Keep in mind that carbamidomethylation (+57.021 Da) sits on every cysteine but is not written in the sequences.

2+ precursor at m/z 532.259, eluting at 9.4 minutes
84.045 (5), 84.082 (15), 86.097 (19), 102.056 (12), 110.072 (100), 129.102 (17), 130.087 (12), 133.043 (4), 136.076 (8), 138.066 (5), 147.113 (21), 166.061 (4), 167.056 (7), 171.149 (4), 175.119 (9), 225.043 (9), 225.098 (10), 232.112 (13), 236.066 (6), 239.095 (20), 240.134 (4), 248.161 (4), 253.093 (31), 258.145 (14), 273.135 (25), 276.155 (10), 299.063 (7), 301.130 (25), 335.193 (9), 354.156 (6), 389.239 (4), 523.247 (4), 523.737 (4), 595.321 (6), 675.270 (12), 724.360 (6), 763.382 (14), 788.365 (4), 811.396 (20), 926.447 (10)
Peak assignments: {"84.045": "immonium E-H2O", "84.082": "immonium K-NH3", "86.097": "immonium L/I", "102.056": "immonium E", "110.072": "immonium H", "129.102": "y_1-H2O", "130.087": "y_1-NH3", "136.076": "immonium Y", "147.113": "y_1", "258.145": "y_2-H2O", "273.135": "a_2", "276.155": "y_2", "301.130": "b_2", "354.156": "b_3-H2O", "389.239": "y_3", "523.247": "precursor-H2O++", "675.270": "b_6", "763.382": "y_7", "788.365": "b_7", "926.447": "y_8"}
Ranking:
* HYASSEIEK	high
Mods: none
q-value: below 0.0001
Neutral mass: 1062.503 Da
Order taken from the database: A3-E6

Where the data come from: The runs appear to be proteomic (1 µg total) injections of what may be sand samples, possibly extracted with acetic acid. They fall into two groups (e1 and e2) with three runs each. The proteins were cleaved with trypsin. Ion dissociation was performed by HCD.